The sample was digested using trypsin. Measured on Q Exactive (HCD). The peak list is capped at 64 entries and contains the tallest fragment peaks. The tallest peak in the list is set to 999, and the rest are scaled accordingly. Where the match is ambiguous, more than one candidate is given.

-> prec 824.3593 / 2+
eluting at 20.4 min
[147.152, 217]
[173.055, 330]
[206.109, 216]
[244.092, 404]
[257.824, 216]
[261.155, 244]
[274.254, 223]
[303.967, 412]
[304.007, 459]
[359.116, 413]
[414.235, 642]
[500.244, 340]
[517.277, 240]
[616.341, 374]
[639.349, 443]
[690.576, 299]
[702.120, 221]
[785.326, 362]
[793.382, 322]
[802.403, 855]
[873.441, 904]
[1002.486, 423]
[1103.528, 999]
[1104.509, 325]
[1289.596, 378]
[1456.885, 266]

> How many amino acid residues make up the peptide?
Its length is 16 residues.

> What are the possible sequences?
DGADGETEAGEVQQNK (prob. 99%)

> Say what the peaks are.
1103.528	y10+
873.441	y8+
802.403	y7+
1002.486	y9+
359.116	b4+
244.092	b3+
1289.596	y12+
616.341	y5+
500.244	y4-NH3+
173.055	b2+
261.155	y2+
517.277	y4+

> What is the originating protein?
Zinc finger CCHC domain-containing protein 8 (ZCCHC8, F1MM78), residues 339 to 354.